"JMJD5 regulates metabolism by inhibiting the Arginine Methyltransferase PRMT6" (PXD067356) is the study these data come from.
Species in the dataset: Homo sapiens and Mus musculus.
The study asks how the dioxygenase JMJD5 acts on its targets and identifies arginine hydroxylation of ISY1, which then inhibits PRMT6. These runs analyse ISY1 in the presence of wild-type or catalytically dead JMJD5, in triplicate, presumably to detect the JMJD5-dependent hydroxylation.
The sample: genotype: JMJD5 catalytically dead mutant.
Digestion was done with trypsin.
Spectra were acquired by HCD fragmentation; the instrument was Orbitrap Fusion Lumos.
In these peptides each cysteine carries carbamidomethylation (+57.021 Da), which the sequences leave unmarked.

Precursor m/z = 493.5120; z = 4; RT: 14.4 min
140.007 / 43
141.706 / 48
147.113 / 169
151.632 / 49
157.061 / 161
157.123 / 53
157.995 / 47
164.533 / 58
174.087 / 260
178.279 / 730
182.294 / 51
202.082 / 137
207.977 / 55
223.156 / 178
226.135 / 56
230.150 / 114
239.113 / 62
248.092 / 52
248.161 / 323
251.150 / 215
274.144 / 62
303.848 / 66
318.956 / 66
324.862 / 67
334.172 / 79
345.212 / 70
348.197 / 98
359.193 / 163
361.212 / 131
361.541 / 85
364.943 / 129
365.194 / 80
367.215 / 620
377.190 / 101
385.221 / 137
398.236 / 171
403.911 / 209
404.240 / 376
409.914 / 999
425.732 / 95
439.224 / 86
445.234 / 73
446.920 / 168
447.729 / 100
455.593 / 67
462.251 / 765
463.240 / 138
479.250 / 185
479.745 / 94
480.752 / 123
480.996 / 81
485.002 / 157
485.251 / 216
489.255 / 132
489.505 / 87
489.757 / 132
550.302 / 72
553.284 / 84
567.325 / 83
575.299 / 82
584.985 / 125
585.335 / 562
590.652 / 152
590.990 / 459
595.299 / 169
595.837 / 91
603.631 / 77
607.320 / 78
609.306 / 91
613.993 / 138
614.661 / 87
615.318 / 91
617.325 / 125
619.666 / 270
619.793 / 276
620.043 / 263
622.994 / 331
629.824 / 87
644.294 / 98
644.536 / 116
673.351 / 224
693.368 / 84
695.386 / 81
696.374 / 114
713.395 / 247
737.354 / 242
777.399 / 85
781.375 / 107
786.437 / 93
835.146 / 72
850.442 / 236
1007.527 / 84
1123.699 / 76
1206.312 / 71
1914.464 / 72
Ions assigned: y1 +K at 147.113 | y2 +T at 248.161 | y3 +H at 385.221 | y5 +SI at 585.335 | y6 +Q at 713.395 | y7 +H at 850.442 | y7^2 at 425.732 | y8^2 +Q at 489.757 | y10^2 +LV at 595.837 | y15^3 at 590.652 | y16^3 +S at 619.666 | b2 +NS at 202.082 | b7 at 781.375 | b8^2 +L at 447.729 | b11^2 +VQH at 629.824 | b15^3 at 575.299 | y2-H2O at 230.150 | y3-H2O at 367.215 | y5-H2O at 567.325 | y6-H2O at 695.386 | y6-NH3 at 696.374 | y6-H2O^2 at 348.197 | y8-H2O^2 at 480.752 | b8-NH3^2 at 439.224 | a2 at 174.087 | prec-NH3^4 at 489.255 | internal-VQH at 365.194 | prec-NH3^4 M+1 at 489.505
Rank 1: NSSQRAHLVQHQSIHTK [very strong]
Modified residues: none
Chemical formula: C82H135N31O26
Intensity explained: 32%
Backbone bonds with an ion: 11 of 16
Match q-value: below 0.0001
Protein: Zinc finger protein 655 (ZNF655, Q8N720)
Location: 472-488
Measured neutral mass: 1970.019 Da
Residues the ladder does not order: S3-H7, S13-I14